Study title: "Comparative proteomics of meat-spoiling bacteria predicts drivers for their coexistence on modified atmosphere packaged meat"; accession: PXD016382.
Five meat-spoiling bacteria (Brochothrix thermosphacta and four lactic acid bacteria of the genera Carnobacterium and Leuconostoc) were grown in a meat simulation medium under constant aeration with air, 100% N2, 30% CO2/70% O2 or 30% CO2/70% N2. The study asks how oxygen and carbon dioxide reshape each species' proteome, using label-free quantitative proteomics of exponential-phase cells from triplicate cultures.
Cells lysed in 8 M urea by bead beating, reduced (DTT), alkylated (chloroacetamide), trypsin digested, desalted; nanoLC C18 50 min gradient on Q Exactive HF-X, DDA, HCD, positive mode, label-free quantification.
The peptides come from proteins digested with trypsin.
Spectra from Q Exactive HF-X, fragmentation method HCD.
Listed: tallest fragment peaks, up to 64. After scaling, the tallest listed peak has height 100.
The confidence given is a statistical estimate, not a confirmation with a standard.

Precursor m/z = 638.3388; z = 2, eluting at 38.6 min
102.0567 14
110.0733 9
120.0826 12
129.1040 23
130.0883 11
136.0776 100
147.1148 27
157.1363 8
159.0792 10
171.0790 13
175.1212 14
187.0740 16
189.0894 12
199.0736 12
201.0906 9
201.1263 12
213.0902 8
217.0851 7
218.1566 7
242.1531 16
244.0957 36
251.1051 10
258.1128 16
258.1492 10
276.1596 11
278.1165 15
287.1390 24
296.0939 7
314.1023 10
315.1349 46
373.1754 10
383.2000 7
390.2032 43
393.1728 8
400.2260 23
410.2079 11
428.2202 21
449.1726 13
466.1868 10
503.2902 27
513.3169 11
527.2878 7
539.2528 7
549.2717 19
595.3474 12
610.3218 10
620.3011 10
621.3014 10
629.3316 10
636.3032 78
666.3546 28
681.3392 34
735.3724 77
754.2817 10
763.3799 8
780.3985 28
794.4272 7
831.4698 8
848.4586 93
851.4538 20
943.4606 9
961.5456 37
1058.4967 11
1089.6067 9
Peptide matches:
1) GEGAILVSSTGER (almost certain, 99%)
Modifications: none; Theoretical neutral mass: 1274.6466 Da; Precursor error: +12.8 ppm; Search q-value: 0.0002; Protein match: Flavocytochrome c (RAK27_07835, A0AAW9K2B2); Species: Carnobacterium maltaromaticum; Stretches of unproven order: G1-E2, S9-E12
Peaks accounted for: 175.1212 y1; 549.2717 y5; 636.3032 y6; 735.3724 y7; 848.4586 y8; 961.5456 y9; 1089.6067 y11; 187.0740 b2; 244.0957 b3; 315.1349 b4; 428.2202 b5; 287.1390 y2-NH3; 410.2079 b5-H2O; 159.0792 a2; 400.2260 a5; 629.3316 parent-H2O++; 242.1531 GAI internal; 258.1128 EGA internal; 102.0567 imm. E